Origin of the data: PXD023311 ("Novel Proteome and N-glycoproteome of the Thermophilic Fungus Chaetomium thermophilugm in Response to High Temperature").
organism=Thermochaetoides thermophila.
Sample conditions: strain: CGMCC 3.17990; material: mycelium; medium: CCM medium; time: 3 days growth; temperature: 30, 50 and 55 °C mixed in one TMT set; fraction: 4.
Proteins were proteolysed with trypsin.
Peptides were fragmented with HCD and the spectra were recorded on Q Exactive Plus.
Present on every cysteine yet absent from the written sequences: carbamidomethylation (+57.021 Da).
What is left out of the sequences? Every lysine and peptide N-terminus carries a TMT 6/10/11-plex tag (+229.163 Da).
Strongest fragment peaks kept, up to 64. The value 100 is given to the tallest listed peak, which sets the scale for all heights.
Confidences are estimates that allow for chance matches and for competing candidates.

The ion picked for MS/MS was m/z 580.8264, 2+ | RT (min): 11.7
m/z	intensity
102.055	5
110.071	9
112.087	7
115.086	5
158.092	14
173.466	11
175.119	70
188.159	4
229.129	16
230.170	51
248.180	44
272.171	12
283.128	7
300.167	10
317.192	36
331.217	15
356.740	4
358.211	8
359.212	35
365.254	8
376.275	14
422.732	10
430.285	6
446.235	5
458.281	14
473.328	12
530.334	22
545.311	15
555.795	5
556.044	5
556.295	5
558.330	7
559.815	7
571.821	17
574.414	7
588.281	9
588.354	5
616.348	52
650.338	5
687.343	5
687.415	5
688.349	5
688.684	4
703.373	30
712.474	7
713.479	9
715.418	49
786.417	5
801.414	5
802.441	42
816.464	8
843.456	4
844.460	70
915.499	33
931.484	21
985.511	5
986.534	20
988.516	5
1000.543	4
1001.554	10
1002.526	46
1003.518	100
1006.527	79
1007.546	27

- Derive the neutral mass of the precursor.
  1159.638 Da, from (m/z − 1.00728) × 2.

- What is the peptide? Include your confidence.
  EVSAVEAAR
Certainty: confident

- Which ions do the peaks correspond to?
  175.119	y1
844.460	b6
616.348	b4
230.170	cleaved tag
715.418	b5
802.441	y8
317.192	y3
359.212	b1
915.499	b7
703.373	y7
986.534	b8
571.821	parent-H2O 2+
229.129	y2-NH3
545.311	b3
331.217	a1
158.092	y1-NH3
458.281	b2
300.167	y3-NH3
816.464	a6
112.087	R-NH3 immonium
430.285	a2
102.055	E immonium
446.235	y4
588.354	a4

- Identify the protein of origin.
  GTP-binding protein (CTHT_0073880, G0SHZ0, Chaetomium thermophilum), residues 253 to 261.